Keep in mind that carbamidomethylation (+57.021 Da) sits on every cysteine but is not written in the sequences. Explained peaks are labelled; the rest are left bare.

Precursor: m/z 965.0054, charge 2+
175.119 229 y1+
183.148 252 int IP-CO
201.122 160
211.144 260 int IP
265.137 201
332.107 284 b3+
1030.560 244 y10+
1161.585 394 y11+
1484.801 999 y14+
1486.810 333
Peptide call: ESDIPIIMLTALGDVADR
ID confidence: 0.90
Chemical formula: C83H141N21O29S | Calculated mass: 1927.9925 Da | Share of listed intensity explained: 79% | Bonds covered: 5 of 17 | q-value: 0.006 | Neutral mass: 1927.996 Da | Residues the ladder does not order: E1-D3, P5-I7, L9-D17

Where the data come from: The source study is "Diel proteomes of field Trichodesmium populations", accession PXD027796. Sample details: organism: Trichodesmium; material: colonies of mixed morphology; setting: open ocean surface, subtropical Atlantic; extract: SDS protein extract, tryptic digest. The proteins underwent trypsin digestion. MS instrument: Q Exactive HF.